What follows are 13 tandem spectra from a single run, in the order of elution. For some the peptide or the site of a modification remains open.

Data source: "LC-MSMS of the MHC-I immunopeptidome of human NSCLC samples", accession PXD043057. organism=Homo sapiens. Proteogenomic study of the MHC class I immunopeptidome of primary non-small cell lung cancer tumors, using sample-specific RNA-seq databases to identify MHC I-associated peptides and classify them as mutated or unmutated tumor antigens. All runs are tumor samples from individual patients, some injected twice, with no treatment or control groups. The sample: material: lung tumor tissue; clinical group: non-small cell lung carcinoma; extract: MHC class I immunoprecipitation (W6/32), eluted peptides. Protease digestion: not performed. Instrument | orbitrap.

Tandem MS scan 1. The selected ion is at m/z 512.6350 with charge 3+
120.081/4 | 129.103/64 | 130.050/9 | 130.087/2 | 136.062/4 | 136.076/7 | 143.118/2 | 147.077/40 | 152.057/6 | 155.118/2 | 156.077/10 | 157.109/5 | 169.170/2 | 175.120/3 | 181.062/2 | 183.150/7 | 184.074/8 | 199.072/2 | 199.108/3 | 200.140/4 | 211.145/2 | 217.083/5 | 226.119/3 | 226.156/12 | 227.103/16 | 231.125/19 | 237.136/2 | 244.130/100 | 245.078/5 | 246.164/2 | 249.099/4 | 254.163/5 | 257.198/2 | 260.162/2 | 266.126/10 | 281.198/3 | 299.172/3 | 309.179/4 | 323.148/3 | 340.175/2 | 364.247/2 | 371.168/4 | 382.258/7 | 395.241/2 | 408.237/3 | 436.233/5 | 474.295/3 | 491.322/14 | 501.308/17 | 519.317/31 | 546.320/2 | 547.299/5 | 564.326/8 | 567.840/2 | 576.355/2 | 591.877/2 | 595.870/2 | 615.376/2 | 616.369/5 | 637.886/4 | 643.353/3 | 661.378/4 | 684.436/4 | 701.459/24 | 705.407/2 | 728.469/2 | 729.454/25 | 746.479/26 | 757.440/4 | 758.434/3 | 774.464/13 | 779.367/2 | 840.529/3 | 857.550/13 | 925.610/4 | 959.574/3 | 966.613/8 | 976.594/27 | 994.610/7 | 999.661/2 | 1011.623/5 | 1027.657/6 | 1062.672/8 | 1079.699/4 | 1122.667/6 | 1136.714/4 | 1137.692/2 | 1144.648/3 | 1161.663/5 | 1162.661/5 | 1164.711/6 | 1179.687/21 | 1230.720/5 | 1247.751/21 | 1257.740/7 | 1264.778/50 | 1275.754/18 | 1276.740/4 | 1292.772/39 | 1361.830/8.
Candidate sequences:
1. RPKHPIKHQGLPQ (confidence 99%)
Precursor mass error: -0.8 ppm | Bonds covered: 11 of 12 | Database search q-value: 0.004 | Order not shown by the fragments: R1-P2
Peaks accounted for: y1-NH3 at 130.05, y1 at 147.08, internal-PI-CO at 183.15, internal-PI at 211.15, y2-H2O at 226.12, internal-PK at 226.16, y2-NH3 at 227.10, b2-NH3 at 237.14, y2 at 244.13, b2 at 254.16, b4++ at 260.16, internal-HQ at 266.13, internal-QGL at 299.17, internal-HQG at 323.15, b3-H2O at 364.25, b3 at 382.26, internal-HQGL at 436.23, a4 at 491.32, b4-H2O at 501.31, b4 at 519.32, b5 at 616.37, b11-H2O++ at 637.89, internal-PIKHQG at 661.38, a6 at 701.46, b6 at 729.45, b7-NH3 at 840.53, b7 at 857.55, a8 at 966.61, b8-H2O at 976.59, b8 at 994.61, b9 at 1122.67, b10-NH3 at 1162.66, b10 at 1179.69, a11 at 1264.78, b11-NH3 at 1275.75, b11 at 1292.77

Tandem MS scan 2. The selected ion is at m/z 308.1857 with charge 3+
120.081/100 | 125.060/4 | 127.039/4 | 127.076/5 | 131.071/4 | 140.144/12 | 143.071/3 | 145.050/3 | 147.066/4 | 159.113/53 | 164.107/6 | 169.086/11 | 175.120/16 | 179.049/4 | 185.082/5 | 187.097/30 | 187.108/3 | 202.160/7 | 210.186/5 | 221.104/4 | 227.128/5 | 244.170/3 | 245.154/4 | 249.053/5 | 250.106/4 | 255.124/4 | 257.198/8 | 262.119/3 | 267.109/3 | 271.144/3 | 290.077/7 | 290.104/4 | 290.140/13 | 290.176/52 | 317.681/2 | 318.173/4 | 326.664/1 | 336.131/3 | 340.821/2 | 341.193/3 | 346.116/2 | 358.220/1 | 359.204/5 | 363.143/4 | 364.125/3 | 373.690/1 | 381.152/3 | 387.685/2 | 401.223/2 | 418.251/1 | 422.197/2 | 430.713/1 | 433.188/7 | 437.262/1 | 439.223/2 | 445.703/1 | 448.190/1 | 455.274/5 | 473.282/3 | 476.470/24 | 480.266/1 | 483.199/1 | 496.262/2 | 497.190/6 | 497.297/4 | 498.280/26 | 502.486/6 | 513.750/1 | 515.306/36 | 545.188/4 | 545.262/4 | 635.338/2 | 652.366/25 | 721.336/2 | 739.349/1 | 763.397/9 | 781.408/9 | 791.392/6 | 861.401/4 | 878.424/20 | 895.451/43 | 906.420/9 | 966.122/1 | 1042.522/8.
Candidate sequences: unassigned

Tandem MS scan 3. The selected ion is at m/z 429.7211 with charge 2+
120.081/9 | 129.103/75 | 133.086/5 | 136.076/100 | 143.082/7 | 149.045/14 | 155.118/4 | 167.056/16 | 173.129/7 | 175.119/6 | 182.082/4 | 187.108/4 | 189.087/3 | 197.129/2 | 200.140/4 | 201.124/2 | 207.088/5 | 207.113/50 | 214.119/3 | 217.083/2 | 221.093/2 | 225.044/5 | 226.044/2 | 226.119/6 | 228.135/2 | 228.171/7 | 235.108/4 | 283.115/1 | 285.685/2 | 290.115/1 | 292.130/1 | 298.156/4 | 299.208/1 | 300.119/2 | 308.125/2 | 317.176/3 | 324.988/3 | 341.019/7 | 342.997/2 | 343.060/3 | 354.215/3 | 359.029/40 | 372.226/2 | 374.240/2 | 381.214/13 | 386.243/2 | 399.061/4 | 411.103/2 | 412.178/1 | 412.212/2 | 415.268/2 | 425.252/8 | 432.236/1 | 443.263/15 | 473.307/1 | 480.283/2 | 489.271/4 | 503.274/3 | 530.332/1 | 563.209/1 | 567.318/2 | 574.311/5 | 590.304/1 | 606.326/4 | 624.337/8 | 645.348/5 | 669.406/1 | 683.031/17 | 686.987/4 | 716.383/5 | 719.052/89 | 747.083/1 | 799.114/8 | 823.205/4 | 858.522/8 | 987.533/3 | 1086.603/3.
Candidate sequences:
1. AYGSVKAY (confidence 90%)
Precursor mass error: -0.8 ppm | Bonds covered: 6 of 7 | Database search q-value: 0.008 | Order not shown by the fragments: A1-Y2
Peaks accounted for: imm(Y) at 136.08, y1 at 182.08, a2 at 207.11, b2 at 235.11, internal-YGS-H2O at 290.12, b3 at 292.13, internal-VKA at 299.21, internal-YGS at 308.13, internal-GSVK at 372.23, y3 at 381.21, internal-SVKA at 386.24, y4 at 480.28, y5 at 567.32, b6 at 606.33, y6 at 624.34

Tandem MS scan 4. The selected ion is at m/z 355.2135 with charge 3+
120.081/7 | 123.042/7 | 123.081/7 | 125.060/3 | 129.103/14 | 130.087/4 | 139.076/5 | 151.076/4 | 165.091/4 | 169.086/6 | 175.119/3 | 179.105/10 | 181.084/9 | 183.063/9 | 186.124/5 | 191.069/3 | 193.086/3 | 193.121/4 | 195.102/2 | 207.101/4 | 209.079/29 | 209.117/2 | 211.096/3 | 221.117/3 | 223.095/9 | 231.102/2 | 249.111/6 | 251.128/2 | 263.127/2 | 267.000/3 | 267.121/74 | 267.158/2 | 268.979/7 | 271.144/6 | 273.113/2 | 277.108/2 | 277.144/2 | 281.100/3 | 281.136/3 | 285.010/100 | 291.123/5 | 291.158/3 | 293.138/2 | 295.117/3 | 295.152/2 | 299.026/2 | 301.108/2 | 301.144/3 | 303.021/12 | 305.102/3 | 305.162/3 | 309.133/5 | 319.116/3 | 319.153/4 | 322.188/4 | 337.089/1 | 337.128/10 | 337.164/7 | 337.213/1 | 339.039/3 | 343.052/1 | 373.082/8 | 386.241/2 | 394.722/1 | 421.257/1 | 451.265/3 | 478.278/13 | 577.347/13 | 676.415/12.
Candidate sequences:
1. TTGKVVGVFR (confidence 90%)
Precursor mass error: +0.1 ppm | Bonds covered: 6 of 9 | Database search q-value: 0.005 | Order not shown by the fragments: T1-K4
Peaks accounted for: imm(F) at 120.08, y1 at 175.12, y2-NH3 at 305.16, y2 at 322.19, y3 at 421.26, y4 at 478.28, y5 at 577.35, y6 at 676.42

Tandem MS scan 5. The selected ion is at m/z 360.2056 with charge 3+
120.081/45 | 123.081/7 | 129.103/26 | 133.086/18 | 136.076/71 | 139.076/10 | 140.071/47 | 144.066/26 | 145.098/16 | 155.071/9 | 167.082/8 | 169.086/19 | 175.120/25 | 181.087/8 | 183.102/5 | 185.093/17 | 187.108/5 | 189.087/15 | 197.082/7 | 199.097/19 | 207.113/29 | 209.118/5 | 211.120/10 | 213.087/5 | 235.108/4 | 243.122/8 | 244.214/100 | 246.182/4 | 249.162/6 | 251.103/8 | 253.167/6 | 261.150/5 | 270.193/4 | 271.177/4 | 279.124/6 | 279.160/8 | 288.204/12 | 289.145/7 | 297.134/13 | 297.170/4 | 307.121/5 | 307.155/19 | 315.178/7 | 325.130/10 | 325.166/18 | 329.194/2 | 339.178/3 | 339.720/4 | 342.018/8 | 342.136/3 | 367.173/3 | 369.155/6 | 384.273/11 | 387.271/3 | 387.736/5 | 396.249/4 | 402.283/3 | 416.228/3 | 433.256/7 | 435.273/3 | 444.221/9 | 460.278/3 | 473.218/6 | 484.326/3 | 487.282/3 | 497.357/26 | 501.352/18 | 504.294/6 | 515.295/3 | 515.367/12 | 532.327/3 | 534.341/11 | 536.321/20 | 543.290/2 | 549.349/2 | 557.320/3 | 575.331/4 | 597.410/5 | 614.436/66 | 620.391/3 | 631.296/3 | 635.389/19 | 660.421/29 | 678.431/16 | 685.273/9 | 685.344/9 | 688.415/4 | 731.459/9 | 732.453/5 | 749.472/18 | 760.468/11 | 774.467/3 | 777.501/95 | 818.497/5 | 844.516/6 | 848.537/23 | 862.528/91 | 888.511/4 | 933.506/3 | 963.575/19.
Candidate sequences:
1. DTARVFTLR (confidence 98%)
Precursor mass error: +1.7 ppm | Bonds covered: 7 of 8 | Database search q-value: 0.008 | Order not shown by the fragments: F6-T7
Peaks accounted for: imm(F) at 120.08, y1 at 175.12, a2 at 189.09, y2-H2O at 270.19, y2-NH3 at 271.18, y2 at 288.20, internal-TAR at 329.19, y6-NH3++ at 387.74, y6++ at 396.25, a4 at 416.23, b4 at 444.22, internal-RVFT at 504.29, a5 at 515.30, y4 at 536.32, b5 at 543.29, y5 at 635.39, y6-NH3 at 774.47, y7-H2O at 844.52, y7 at 862.53, y8 at 963.58

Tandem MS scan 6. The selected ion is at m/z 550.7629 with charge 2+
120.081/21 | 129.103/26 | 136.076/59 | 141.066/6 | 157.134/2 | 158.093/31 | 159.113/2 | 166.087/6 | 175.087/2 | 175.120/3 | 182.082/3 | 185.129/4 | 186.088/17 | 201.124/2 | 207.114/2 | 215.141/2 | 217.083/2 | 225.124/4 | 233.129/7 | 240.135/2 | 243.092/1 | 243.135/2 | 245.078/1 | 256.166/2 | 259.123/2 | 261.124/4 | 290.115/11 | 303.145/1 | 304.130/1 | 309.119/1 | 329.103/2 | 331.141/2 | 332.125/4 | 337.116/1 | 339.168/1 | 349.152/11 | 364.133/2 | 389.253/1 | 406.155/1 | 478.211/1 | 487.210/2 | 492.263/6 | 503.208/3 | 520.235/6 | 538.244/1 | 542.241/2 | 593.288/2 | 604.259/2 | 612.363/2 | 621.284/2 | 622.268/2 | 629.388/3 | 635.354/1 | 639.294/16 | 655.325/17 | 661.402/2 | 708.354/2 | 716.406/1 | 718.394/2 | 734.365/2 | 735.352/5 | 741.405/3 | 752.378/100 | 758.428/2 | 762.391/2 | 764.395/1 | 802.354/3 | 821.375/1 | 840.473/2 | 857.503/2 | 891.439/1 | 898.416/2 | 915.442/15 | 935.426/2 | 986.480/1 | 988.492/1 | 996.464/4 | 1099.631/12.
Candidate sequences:
1. NAYPYCRTI (confidence 98%)
Precursor mass error: -0.7 ppm | Bonds covered: 6 of 8 | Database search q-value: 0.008 | Order not shown by the fragments: R7-I9
Peaks accounted for: imm(Y) at 136.08, a2 at 158.09, b2 at 186.09, y2-H2O at 215.14, internal-YP-CO at 233.13, internal-YP at 261.12, b3-H2O at 331.14, b3-NH3 at 332.13, b3 at 349.15, internal-PYC at 364.13, y3 at 389.25, y4 at 492.26, internal-PYCR at 520.24, internal-PYCRT at 621.28, y5 at 655.33, y6-H2O at 734.37, y6-NH3 at 735.35, y6 at 752.38, y7-NH3 at 898.42, y7 at 915.44, y8 at 986.48

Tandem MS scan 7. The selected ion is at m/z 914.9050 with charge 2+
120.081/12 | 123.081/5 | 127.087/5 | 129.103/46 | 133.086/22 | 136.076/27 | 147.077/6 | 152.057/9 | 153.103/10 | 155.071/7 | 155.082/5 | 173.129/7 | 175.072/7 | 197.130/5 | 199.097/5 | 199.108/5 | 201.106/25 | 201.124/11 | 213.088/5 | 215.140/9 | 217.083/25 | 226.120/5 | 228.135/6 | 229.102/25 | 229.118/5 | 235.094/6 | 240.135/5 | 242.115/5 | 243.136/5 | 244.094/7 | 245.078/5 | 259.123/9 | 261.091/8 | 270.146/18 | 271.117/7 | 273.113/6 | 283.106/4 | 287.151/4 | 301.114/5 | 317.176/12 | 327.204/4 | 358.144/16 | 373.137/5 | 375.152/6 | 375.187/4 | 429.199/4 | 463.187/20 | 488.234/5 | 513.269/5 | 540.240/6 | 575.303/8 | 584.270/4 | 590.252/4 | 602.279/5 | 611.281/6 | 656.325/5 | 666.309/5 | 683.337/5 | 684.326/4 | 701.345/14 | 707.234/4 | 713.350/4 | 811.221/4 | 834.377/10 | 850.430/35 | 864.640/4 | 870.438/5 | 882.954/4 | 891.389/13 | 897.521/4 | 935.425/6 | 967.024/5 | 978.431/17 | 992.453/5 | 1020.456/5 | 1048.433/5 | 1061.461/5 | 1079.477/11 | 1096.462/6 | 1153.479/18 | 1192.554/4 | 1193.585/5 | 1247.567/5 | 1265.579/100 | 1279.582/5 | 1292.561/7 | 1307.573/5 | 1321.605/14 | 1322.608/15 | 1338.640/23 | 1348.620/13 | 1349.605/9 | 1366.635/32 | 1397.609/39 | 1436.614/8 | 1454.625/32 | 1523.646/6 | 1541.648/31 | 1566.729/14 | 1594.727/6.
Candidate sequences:
1. SSISGPFGSRSSDTPMES (confidence 99%)
Precursor mass error: +0.5 ppm | Bonds covered: 9 of 17 | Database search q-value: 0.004 | Order not shown by the fragments: P6-F7, S9-D13, P15-M16, E17-S18
Peaks accounted for: imm(F) at 120.08, a2 at 147.08, b2 at 175.07, y2-H2O at 217.08, y2 at 235.09, internal-SGP at 242.12, b3-H2O at 270.15, internal-PME at 358.14, b4 at 375.19, y4 at 463.19, y10 at 1096.46, y11 at 1153.48, b13-H2O at 1247.57, b13 at 1265.58, a14 at 1338.64, b14-H2O at 1348.62, b14-NH3 at 1349.61, b14 at 1366.64, y13 at 1397.61, y14-H2O at 1436.61, y14 at 1454.63, y15-H2O at 1523.65, y15 at 1541.65, a16 at 1566.73, b16 at 1594.73

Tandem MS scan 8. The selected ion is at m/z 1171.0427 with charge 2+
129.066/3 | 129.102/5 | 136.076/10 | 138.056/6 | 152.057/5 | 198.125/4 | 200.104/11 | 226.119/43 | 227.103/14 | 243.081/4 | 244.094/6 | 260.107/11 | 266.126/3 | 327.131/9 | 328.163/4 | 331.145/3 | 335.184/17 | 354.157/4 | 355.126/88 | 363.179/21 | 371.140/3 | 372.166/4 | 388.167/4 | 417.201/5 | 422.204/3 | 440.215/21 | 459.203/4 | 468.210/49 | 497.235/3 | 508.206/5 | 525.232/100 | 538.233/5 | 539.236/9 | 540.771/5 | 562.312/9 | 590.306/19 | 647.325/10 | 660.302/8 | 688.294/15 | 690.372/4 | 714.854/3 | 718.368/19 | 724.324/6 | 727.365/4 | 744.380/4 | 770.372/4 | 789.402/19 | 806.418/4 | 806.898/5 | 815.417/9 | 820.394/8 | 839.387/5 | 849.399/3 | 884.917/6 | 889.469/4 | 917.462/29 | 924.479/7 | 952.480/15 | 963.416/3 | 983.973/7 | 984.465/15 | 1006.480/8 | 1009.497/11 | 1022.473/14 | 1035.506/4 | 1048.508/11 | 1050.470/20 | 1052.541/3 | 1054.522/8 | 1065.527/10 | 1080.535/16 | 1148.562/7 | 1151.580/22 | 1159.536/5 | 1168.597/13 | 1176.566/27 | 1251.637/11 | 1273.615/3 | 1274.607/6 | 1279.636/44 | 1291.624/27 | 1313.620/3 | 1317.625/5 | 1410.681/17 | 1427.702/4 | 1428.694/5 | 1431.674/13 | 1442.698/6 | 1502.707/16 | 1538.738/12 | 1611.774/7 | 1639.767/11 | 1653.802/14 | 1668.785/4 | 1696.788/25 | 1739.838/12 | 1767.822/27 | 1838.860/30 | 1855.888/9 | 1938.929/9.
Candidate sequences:
1. [Gln->pyro-Glu]-QDQLGYPQHPGLNAHGAAQMQP (confidence 99%)
Precursor mass error: +0.1 ppm | Bonds covered: 14 of 21 | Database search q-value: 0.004 | Order not shown by the fragments: Q1-Q3, P7-Q8, P10-L12, M20-P22
Peaks accounted for: internal-GA at 129.07, imm(Y) at 136.08, internal-AQ at 200.10, y2-H2O at 226.12, y2-NH3 at 227.10, internal-DQ at 244.09, internal-QM at 260.11, internal-QH at 266.13, a3 at 327.13, internal-GAAQ at 328.16, internal-AQM at 331.15, b3 at 355.13, internal-PQH at 363.18, internal-QMQ at 388.17, a4 at 440.22, internal-AQMQ at 459.20, b4 at 468.21, a5 at 497.24, b5-NH3 at 508.21, b5 at 525.23, internal-PGLNAH at 590.31, a6 at 660.30, b6 at 688.29, b15++ at 820.39, y8 at 839.39, b19++ at 983.97, a9 at 1022.47, b9 at 1050.47, y13-NH3 at 1274.61, y13 at 1291.62, b12 at 1317.63, y14 at 1428.69, b13 at 1431.67, b14 at 1502.71, a15 at 1611.77, b15 at 1639.77, y16 at 1653.80, a16 at 1668.79, b16 at 1696.79, a17 at 1739.84, b17 at 1767.82, b18 at 1838.86

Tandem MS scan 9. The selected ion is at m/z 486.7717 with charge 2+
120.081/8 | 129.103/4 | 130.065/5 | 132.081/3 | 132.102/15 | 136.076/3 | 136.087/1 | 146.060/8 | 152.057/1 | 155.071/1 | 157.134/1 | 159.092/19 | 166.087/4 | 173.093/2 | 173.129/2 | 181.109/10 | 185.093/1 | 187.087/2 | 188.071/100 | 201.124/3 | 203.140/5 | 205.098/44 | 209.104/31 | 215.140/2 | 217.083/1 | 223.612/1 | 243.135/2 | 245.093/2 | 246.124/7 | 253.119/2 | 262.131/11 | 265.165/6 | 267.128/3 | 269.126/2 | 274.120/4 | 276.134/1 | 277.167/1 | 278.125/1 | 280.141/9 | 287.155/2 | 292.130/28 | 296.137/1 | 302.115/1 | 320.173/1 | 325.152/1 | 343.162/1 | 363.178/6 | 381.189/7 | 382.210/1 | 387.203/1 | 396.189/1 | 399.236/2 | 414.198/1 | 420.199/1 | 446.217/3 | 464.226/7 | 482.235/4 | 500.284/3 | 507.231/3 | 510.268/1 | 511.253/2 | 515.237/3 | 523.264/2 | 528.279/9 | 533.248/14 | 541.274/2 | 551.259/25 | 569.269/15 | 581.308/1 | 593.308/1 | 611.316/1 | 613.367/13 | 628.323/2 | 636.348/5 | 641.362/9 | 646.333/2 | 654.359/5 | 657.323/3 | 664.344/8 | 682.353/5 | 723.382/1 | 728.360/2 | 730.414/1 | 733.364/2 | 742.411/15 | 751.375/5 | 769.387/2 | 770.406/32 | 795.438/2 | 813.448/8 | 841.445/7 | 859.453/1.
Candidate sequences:
1. LERELEAL (confidence 90%)
Precursor mass error: +0.1 ppm | Bonds covered: 7 of 7 | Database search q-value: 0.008 | Order not shown by the fragments: none
Peaks accounted for: y1 at 132.10, y2 at 203.14, a2 at 215.14, b2 at 243.14, b3-NH3 at 382.21, b3 at 399.24, a4 at 500.28, b4-H2O at 510.27, b4-NH3 at 511.25, b4 at 528.28, a5 at 613.37, b5 at 641.36, y6 at 730.41, a6 at 742.41, b6 at 770.41, a7 at 813.45, b7 at 841.45, y7 at 859.45

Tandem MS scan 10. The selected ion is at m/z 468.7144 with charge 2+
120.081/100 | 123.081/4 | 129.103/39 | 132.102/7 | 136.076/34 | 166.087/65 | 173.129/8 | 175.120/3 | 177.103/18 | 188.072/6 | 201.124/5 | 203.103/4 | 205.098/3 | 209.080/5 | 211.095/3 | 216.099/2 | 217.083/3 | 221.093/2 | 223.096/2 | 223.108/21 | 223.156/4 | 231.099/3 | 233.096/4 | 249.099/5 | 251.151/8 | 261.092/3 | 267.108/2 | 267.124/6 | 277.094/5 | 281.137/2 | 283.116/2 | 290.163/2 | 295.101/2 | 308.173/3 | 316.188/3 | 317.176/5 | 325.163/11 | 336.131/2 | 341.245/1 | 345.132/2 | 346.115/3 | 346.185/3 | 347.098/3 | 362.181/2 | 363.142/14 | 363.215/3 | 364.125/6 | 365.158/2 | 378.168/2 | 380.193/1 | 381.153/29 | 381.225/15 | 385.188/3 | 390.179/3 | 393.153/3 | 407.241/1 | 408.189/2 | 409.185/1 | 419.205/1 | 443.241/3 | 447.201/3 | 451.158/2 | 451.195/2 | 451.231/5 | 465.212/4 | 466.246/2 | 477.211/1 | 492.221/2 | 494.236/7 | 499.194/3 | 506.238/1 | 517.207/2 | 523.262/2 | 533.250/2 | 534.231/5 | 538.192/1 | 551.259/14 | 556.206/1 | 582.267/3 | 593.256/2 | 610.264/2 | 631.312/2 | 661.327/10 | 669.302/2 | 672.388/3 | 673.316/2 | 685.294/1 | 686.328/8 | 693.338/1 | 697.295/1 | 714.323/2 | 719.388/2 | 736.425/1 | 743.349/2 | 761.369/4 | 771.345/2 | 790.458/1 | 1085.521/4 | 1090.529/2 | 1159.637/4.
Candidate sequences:
1. NEHLGYGF (confidence 95%)
Precursor mass error: +0.6 ppm | Bonds covered: 6 of 7 | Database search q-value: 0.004 | Order not shown by the fragments: N1-E2
Peaks accounted for: imm(F) at 120.08, imm(Y) at 136.08, y1 at 166.09, y2-H2O at 205.10, a2 at 216.10, internal-GY at 221.09, y2 at 223.11, internal-HL-CO at 223.16, internal-EH-H2O at 249.10, internal-HL at 251.15, internal-EH at 267.11, internal-HLG at 308.17, internal-EHL-H2O at 362.18, b3-H2O at 363.14, b3-NH3 at 364.13, internal-EHL at 380.19, b3 at 381.15, b4-NH3 at 477.21, b4 at 494.24, a5 at 523.26, b5-H2O at 533.25, b5-NH3 at 534.23, b5 at 551.26, a6 at 686.33, y6 at 693.34, b6-NH3 at 697.30, b6 at 714.32, a7 at 743.35, b7 at 771.35

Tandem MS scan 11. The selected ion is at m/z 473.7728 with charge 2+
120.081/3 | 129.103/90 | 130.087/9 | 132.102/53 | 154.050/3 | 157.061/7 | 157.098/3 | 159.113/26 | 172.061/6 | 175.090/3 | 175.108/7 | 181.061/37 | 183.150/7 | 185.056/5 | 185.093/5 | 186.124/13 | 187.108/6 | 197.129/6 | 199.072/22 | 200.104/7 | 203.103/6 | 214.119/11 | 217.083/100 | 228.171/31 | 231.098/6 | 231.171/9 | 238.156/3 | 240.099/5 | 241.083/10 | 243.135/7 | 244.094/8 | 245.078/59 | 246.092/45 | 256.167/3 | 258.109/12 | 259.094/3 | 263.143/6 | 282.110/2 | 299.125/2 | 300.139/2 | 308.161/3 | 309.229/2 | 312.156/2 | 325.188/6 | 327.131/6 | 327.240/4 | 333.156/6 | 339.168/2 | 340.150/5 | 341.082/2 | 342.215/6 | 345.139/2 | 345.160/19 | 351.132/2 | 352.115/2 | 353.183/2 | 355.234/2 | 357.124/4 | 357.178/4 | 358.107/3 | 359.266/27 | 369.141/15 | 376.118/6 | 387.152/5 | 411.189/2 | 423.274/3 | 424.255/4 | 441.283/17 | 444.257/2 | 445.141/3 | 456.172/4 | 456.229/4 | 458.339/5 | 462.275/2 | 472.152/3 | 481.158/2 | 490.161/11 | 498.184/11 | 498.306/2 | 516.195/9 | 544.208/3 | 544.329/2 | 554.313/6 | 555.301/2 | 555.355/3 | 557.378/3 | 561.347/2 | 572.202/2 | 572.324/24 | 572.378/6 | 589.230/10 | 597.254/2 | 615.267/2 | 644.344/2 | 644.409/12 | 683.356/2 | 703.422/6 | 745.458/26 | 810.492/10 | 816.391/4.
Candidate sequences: unassigned

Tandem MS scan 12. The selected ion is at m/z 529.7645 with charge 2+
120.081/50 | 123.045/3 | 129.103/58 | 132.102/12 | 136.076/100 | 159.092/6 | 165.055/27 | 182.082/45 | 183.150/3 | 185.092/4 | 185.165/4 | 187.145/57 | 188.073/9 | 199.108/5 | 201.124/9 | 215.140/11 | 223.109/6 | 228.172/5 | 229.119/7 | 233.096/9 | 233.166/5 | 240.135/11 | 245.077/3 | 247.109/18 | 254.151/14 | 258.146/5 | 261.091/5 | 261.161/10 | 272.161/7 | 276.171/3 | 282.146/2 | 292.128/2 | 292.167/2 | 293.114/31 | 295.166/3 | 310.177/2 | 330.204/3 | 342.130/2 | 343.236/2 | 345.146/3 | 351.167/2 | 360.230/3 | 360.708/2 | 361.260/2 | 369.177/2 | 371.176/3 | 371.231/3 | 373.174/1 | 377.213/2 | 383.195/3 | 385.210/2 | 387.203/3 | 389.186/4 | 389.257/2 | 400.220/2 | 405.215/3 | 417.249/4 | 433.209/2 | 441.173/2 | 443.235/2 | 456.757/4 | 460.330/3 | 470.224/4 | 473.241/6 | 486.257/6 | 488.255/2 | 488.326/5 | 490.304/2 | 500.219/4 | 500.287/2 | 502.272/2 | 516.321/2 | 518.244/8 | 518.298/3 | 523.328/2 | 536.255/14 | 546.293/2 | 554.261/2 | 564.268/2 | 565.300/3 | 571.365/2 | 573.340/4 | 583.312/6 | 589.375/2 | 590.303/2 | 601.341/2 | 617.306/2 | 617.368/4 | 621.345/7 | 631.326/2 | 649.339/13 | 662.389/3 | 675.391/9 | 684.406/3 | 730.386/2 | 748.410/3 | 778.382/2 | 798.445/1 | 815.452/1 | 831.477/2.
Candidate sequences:
1. MEKFLVEY (confidence 90%)
Precursor mass error: -0.9 ppm | Bonds covered: 6 of 7 | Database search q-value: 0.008 | Order not shown by the fragments: M1-E2
Peaks accounted for: imm(F) at 120.08, imm(Y) at 136.08, y1 at 182.08, a2 at 233.10, b2 at 261.09, y2-H2O at 293.11, internal-FLV at 360.23, b3-H2O at 371.18, internal-EKF-H2O at 387.20, b3 at 389.19, internal-KFL at 389.26, internal-EKF at 405.22, internal-KFLV at 488.33, b4-H2O at 518.24, internal-EKFL at 518.30, b4 at 536.26, a5 at 621.35, b5-H2O at 631.33, b5 at 649.34, b6 at 748.41, y6 at 798.45

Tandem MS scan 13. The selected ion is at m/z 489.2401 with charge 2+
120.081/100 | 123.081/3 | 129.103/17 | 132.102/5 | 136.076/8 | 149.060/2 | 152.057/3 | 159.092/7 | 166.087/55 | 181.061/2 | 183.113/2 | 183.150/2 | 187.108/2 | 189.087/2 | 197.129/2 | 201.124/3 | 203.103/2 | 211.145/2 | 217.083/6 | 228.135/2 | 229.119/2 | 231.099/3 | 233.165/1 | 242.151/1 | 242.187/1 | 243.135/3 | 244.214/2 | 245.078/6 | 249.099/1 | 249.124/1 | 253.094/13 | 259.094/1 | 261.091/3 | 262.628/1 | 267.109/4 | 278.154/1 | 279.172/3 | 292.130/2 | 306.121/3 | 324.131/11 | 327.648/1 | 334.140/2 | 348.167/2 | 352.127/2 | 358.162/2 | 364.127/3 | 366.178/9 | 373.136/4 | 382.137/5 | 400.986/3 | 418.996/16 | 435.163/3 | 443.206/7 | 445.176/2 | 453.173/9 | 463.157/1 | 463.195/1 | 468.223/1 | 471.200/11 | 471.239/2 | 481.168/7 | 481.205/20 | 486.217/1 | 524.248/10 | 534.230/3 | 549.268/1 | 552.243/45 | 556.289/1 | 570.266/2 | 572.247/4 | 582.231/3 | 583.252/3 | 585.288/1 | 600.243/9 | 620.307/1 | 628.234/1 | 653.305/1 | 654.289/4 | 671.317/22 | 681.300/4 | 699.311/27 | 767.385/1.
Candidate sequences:
1. VEHDAFIF (confidence 95%)
Precursor mass error: +0.2 ppm | Bonds covered: 6 of 7 | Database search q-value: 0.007 | Order not shown by the fragments: V1-E2
Peaks accounted for: imm(F) at 120.08, y1 at 166.09, a2 at 201.12, b2 at 229.12, internal-EH-H2O at 249.10, internal-HD at 253.09, internal-EH at 267.11, y2 at 279.17, internal-HDA at 324.13, internal-DAF at 334.14, b3-H2O at 348.17, internal-EHD-H2O at 364.13, b3 at 366.18, internal-EHD at 382.14, internal-EHDA at 453.17, b4-H2O at 463.20, internal-HDAF at 471.20, b4 at 481.21, a5 at 524.25, b5-H2O at 534.23, b5 at 552.24, a6 at 671.32, b6-H2O at 681.30, b6 at 699.31